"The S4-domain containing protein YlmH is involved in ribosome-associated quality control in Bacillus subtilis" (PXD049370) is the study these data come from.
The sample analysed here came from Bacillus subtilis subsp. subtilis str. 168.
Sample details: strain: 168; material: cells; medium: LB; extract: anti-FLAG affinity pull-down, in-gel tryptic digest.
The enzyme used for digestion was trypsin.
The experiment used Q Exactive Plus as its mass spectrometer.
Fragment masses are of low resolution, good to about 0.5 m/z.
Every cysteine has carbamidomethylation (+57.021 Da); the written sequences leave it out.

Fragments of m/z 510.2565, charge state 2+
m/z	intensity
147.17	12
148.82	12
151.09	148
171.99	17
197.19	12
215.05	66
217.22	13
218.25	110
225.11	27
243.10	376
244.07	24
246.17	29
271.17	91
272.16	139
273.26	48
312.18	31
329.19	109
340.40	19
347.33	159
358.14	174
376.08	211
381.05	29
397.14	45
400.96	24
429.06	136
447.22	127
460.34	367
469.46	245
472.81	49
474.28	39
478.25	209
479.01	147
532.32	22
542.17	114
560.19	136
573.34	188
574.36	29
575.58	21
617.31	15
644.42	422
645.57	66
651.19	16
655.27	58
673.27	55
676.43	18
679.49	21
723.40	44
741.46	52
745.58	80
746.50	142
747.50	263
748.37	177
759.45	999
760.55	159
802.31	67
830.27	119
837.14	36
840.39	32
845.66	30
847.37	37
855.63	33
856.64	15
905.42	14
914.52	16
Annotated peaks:
147.17 → y(1)
218.25 → y(2)
243.10 → b(2)-18
329.19 → y(3)-18
347.33 → y(3)
358.14 → b(3)-18
376.08 → b(3)
429.06 → b(4)-18
447.22 → b(4)
460.34 → y(4)
532.32 → a(5)
542.17 → b(5)-18
560.19 → b(5)
573.34 → y(5)
574.36 → y(5) 13C
644.42 → y(6)
645.57 → y(6) 13C
655.27 → b(6)-18
673.27 → b(6)
741.46 → y(7)-18
759.45 → y(7)
760.55 → y(7) 13C
802.31 → b(7)
830.27 → y(8)
Proposed peptides:
- (+42.01)-M(+15.99)ADAILEAK (85%)
PTMs: acetylation on the N-terminus and oxidation on M1
Monoisotopic mass: 1018.5005 Da
Backbone bonds with an ion: 8 of 8
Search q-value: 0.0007
Protein match: Small ribosomal subunit protein uS2 (rpsB, P21464)
Position in protein: 217-225
Observed mass: 1018.498 Da
Order not fixed by the main ion series: none